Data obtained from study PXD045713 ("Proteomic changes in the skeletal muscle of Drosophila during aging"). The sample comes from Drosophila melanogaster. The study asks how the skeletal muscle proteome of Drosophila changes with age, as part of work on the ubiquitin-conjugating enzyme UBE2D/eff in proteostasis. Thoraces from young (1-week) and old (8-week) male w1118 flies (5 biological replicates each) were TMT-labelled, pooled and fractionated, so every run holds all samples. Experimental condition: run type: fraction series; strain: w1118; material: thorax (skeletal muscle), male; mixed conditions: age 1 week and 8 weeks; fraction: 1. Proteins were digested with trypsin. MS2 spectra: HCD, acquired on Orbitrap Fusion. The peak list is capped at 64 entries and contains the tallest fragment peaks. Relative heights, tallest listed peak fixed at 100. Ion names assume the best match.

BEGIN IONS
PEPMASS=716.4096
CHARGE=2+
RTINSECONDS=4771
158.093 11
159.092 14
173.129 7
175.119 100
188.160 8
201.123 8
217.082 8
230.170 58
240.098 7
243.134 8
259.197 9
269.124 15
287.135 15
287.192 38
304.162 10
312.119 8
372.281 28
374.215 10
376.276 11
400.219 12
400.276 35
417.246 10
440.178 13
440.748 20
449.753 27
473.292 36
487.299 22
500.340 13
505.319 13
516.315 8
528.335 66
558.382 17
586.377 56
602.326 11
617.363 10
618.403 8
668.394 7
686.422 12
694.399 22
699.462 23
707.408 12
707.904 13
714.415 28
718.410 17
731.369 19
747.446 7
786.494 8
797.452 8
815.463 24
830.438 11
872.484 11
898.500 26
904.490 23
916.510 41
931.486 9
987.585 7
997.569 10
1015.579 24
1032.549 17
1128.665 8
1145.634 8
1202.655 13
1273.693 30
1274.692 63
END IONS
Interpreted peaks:
mz,ion
175.119,y1
304.162,y2
417.246,y3
516.315,y4
617.363,y5
718.410,y6
904.490,y7
1032.549,y8
1145.634,y9
287.192,b1
400.276,b2
528.335,b3
714.415,b4
815.463,b5
916.510,b6
1015.579,b7
1128.665,b8
158.093,y1-17
287.135,y2-17
400.219,y3-17
797.452,b5-18
898.500,b6-18
997.569,b7-18
259.197,a1
372.281,a2
500.340,a3
686.422,a4
987.585,a7
707.408,precursor-18^2+
707.904,precursor-17^2+
173.129,internal TV-28
201.123,internal TV
243.134,internal IE
159.092,W immonium
230.170,tag ion
Possible identities: {"[TMT6plex]-GLQWTTVIER": 0.99}
Elemental formula: C62[13C]4H107N16[15N]O18
Precursor mass error: -2.7 ppm
Bond coverage: 9 of 9
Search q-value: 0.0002
Measured neutral mass: 1430.805 Da